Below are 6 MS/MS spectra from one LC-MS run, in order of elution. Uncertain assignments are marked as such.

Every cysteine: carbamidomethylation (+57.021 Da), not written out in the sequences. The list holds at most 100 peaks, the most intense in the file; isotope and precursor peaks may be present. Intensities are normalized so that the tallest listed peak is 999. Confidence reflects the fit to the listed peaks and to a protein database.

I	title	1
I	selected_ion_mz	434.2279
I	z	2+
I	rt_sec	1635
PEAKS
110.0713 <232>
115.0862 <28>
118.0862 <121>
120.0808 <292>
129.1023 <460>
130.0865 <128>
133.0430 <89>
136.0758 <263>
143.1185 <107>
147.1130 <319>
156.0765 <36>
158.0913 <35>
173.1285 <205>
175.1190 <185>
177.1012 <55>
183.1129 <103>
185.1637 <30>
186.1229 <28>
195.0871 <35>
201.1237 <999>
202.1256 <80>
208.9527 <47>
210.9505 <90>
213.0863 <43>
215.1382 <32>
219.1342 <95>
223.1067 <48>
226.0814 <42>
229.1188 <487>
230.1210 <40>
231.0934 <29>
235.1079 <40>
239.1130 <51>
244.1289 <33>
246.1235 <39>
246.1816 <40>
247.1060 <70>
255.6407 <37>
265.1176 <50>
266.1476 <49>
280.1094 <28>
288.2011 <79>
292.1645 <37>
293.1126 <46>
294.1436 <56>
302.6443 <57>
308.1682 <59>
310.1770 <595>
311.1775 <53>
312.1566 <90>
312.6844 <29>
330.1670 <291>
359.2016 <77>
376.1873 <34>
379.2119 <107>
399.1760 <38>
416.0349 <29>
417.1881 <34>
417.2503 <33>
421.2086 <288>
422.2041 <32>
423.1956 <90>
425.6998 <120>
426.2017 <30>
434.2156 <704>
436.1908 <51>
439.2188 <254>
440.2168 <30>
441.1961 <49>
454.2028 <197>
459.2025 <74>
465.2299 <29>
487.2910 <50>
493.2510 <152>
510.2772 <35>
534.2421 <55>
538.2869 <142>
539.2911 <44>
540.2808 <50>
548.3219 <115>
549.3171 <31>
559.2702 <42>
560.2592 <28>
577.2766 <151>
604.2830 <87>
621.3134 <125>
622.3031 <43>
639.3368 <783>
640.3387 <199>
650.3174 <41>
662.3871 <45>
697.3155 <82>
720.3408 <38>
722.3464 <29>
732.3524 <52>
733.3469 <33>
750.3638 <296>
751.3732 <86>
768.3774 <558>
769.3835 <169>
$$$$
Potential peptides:
* VETVEYK (almost certain, 99%)
Monoisotopic mass: 866.4385 Da
Mass error: +3.1 ppm
Explained intensity: 55%
Backbone bonds with an ion: 6 of 6
Peak identities: [(201.12, "a2"), (639.34, "y5"), (310.18, "y2"), (768.38, "y6"), (229.12, "b2"), (129.10, "y1-H2O"), (147.11, "y1"), (750.36, "y6-H2O"), (330.17, "b3"), (421.21, "y3-H2O"), (136.08, "immonium Y"), (439.22, "y3"), (640.34, "y5 M+1"), (769.38, "y6 M+1"), (538.29, "y4"), (130.09, "y1-NH3"), (312.16, "b3-H2O"), (751.37, "y6-H2O M+1"), (202.13, "a2 M+1"), (311.18, "y2 M+1"), (265.12, "EY-CO internal"), (293.11, "EY internal"), (539.29, "y4 M+1"), (622.30, "y5-NH3"), (230.12, "b2 M+1"), (292.16, "y2-H2O")]

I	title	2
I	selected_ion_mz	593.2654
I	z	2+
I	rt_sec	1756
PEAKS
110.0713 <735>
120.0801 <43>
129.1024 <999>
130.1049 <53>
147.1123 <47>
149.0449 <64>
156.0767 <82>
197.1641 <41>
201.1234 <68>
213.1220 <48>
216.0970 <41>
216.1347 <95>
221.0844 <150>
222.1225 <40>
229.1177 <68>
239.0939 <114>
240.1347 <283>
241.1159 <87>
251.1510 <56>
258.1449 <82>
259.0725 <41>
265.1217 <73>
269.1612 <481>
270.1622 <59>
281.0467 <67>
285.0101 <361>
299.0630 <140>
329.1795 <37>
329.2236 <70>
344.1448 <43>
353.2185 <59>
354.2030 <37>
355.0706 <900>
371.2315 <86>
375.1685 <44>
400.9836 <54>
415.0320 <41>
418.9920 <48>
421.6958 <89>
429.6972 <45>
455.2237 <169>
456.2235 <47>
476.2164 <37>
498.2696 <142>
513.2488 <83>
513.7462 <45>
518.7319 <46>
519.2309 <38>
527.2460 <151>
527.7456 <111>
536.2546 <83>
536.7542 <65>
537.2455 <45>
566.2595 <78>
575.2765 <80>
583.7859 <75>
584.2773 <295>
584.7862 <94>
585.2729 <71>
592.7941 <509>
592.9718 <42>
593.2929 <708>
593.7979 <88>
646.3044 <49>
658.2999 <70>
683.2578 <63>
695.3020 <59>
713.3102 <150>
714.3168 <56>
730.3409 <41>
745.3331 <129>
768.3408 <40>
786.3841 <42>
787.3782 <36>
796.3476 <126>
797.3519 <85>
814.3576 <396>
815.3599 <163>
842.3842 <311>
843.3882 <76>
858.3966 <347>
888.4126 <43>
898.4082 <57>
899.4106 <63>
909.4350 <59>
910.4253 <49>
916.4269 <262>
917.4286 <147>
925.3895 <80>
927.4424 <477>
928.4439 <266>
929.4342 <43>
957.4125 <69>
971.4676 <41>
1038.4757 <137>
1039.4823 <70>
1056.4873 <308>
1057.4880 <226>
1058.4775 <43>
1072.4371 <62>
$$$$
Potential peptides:
* LDDPSCPRPE (highly likely, 90%)
Monoisotopic mass: 1184.5132 Da
Mass error: +2.6 ppm
Explained intensity: 10%
Backbone bonds with an ion: 7 of 9
Peak identities: [(842.38, "y7"), (498.27, "y4"), (1038.48, "b9"), (745.33, "y6"), (421.70, "y7++"), (843.39, "y7 M+1"), (658.30, "y5"), (1039.48, "b9 M+1"), (957.41, "y8"), (201.12, "a2"), (229.12, "b2"), (1072.44, "y9"), (344.14, "b3")]

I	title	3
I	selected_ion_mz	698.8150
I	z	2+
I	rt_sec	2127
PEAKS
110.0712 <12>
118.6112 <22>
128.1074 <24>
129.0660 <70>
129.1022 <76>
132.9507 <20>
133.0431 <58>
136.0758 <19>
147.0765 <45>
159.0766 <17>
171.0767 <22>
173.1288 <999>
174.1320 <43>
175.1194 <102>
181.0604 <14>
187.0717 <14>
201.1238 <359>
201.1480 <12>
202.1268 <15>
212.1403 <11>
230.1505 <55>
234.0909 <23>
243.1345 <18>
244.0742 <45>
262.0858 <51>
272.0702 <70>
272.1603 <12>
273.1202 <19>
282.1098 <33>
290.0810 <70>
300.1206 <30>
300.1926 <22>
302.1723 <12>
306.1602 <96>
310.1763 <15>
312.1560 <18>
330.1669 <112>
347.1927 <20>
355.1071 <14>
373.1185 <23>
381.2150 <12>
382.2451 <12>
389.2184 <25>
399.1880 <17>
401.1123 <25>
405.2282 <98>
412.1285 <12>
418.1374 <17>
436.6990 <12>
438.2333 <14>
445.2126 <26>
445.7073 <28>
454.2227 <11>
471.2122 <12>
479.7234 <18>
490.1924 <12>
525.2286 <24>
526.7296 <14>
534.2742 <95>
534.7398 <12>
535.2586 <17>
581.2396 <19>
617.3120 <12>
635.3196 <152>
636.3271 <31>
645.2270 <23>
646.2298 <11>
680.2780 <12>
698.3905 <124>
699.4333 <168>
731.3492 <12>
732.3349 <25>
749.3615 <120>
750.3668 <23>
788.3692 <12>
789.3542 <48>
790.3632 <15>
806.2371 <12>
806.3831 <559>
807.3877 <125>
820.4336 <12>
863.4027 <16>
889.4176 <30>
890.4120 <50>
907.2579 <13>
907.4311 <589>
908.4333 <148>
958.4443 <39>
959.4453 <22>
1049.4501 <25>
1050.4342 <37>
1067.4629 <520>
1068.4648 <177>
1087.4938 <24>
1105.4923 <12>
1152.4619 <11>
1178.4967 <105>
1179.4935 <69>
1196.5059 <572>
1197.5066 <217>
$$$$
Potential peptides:
* SIECTGNTEVMR (almost certain, 99%)
Monoisotopic mass: 1395.6122 Da
Mass error: +2.3 ppm
Explained intensity: 82%
Backbone bonds with an ion: 10 of 11
Peak identities: [(173.13, "a2"), (907.43, "y8"), (1196.51, "y10"), (806.38, "y7"), (1067.46, "y9"), (201.12, "b2"), (1197.51, "y10 M+1"), (1068.46, "y9 M+1"), (635.32, "y5"), (908.43, "y8 M+1"), (807.39, "y7 M+1"), (749.36, "y6"), (330.17, "b3"), (1178.50, "y10-H2O"), (175.12, "y1"), (405.23, "y3"), (306.16, "y2"), (534.27, "y4"), (272.07, "EC-H2O internal"), (290.08, "EC internal"), (1179.49, "y10-H2O M+1"), (133.04, "immonium C(cam)"), (262.09, "CT internal"), (890.41, "y8-NH3"), (789.35, "y7-NH3"), (244.07, "CT-H2O internal"), (174.13, "a2 M+1"), (1050.43, "y9-NH3"), (636.33, "y5 M+1"), (889.42, "y8-H2O"), (445.71, "y8-NH3++"), (445.21, "y8-H2O++"), (732.33, "y6-NH3"), (1049.45, "y9-H2O"), (525.23, "y9-H2O++"), (750.37, "y6 M+1"), (234.09, "CT-CO internal"), (273.12, "TGN internal"), (243.13, "IE internal"), (312.16, "b3-H2O"), (159.08, "TG internal"), (790.36, "y7-NH3 M+1"), (202.13, "b2 M+1"), (302.17, "a3"), (617.31, "y5-H2O"), (490.19, "b4"), (731.35, "y6-H2O"), (788.37, "y7-H2O"), (454.22, "y8++")]

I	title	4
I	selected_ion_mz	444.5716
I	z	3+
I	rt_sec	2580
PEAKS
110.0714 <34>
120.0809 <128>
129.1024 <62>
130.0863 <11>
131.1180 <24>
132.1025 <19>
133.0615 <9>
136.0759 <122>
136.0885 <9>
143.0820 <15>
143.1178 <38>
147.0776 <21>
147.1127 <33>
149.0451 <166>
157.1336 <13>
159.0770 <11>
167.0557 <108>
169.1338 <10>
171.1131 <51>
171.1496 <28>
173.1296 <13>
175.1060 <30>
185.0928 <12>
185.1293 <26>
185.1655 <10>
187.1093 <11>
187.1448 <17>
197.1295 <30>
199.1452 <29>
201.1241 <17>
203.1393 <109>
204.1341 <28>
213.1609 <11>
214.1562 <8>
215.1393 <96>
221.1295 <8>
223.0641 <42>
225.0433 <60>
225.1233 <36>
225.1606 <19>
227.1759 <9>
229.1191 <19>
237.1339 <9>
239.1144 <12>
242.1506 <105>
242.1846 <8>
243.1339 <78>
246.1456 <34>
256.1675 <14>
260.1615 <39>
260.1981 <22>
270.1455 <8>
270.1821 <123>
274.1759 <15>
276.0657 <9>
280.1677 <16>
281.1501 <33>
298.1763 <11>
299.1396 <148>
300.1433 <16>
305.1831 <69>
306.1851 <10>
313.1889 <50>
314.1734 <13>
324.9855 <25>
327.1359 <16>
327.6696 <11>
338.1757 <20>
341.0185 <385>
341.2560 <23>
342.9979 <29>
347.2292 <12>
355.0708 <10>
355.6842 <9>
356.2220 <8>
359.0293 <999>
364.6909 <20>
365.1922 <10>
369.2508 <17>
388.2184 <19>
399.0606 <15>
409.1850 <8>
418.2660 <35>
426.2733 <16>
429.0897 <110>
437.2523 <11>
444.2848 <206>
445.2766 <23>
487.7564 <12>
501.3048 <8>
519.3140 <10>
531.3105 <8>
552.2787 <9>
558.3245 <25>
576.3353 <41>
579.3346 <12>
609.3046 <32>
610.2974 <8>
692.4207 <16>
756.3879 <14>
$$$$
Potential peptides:
* VTHVN[Deamidated]GFGTITGK (highly likely, 85%)
Monoisotopic mass: 1330.6881 Da
Mass error: +3.6 ppm
Explained intensity: 14%
Backbone bonds with an ion: 10 of 12
Peak identities: [(120.08, "immonium F"), (305.18, "y3"), (129.10, "y1-H2O"), (576.34, "y6"), (260.16, "y5++"), (418.27, "y4"), (110.07, "immonium H"), (147.11, "y1"), (609.30, "b6"), (204.13, "y2"), (558.32, "y6-H2O"), (201.12, "b2"), (173.13, "a2"), (130.09, "y1-NH3"), (187.11, "y2-NH3"), (437.25, "b4"), (519.31, "y5"), (306.19, "y3 M+1"), (552.28, "b5"), (501.30, "y5-H2O")]

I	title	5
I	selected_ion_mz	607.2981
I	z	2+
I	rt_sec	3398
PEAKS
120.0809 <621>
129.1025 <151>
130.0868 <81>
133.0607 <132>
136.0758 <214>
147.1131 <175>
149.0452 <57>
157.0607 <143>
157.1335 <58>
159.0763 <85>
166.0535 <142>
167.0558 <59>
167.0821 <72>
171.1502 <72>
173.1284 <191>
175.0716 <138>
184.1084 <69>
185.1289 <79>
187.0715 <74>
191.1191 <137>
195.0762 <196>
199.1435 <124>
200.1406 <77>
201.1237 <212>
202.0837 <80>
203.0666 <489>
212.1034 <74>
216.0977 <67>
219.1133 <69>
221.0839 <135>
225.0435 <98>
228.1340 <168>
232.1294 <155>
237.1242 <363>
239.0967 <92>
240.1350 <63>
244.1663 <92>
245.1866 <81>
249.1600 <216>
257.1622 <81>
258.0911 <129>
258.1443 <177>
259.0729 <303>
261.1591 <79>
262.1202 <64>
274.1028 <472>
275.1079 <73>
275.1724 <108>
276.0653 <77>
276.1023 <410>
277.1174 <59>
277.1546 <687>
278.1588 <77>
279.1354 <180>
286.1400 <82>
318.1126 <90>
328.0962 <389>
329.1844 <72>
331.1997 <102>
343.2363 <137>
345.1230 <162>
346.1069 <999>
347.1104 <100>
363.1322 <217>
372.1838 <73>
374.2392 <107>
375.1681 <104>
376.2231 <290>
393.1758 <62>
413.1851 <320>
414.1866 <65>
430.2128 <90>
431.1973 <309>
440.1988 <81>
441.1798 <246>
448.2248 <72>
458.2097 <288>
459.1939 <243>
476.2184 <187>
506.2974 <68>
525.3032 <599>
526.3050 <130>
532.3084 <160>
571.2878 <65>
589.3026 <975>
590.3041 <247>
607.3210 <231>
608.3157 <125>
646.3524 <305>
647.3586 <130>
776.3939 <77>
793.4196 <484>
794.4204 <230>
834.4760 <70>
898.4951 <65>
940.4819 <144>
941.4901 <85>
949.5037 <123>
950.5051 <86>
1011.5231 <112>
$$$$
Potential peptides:
* SDAFFNSAVQK (almost certain, 99%)
Monoisotopic mass: 1212.5775 Da
Mass error: +3.4 ppm
Explained intensity: 24%
Backbone bonds with an ion: 8 of 10
Peak identities: [(120.08, "immonium F"), (203.07, "b2"), (793.42, "y7"), (274.10, "b3"), (646.35, "y6"), (794.42, "y7 M+1"), (258.14, "y2-NH3"), (147.11, "y1"), (532.31, "y5"), (129.10, "y1-H2O"), (940.48, "y8"), (175.07, "a2"), (647.36, "y6 M+1"), (1011.52, "y9"), (275.17, "y2"), (374.24, "y3"), (941.49, "y8 M+1"), (130.09, "y1-NH3"), (257.16, "y2-H2O"), (776.39, "y7-NH3"), (275.11, "b3 M+1")]

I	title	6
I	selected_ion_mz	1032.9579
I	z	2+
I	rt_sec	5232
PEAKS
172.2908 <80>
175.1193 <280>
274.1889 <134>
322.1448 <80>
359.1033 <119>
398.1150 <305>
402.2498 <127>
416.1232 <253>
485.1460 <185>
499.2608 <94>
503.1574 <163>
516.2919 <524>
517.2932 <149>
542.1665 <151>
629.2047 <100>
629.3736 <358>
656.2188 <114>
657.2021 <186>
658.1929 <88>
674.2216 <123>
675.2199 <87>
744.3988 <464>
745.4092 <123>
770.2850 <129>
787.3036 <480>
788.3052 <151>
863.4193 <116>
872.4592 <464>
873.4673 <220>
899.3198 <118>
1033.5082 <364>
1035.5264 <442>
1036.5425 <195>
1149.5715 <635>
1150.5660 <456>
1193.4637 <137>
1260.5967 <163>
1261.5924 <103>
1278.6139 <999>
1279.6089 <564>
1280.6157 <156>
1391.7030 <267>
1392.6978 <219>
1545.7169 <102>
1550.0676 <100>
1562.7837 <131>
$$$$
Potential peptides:
* CN[Ammonia-loss]TGSGNIENYQDINQVR (more likely than not, 70%)
Peak identities: [(1278.61, "y10"), (1149.57, "y9"), (1279.61, "y10 M+1"), (516.29, "y4"), (787.30, "b8"), (744.40, "y6"), (872.46, "y7"), (1150.57, "y9 M+1"), (1035.53, "y8"), (629.37, "y5"), (398.12, "b4-H2O"), (175.12, "y1"), (1391.70, "y11"), (416.12, "b4"), (873.47, "y7 M+1"), (1392.70, "y11 M+1"), (657.20, "b7-NH3"), (485.15, "b5-H2O"), (1260.60, "y10-H2O"), (503.16, "b5"), (1280.62, "y10 M+2"), (542.17, "b6-H2O"), (788.31, "b8 M+1"), (517.29, "y4 M+1"), (1193.46, "b11"), (274.19, "y2"), (1562.78, "y13"), (770.29, "b8-NH3"), (402.25, "y3"), (674.22, "b7"), (359.10, "b3"), (899.32, "b9-NH3"), (656.22, "b7-H2O"), (1261.59, "y10-H2O M+1"), (1545.72, "y13-NH3"), (499.26, "y4-NH3"), (675.22, "b7 M+1")]

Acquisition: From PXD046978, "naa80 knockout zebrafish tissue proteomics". The sample was taken from Danio rerio. Zebrafish carrying CRISPR knockout alleles of naa80, the actin N-terminal acetyltransferase, were used to test whether Naa80 acetylates actins in vivo. Skeletal muscle, heart and gut from wild-type, heterozygous and homozygous (two allele) adult fish were analysed by shotgun proteomics to read actin N-terminal acetylation status. Experimental condition: material: gut; genotype: wild type. Protease: trypsin. Measured on Orbitrap Exploris 480 (HCD).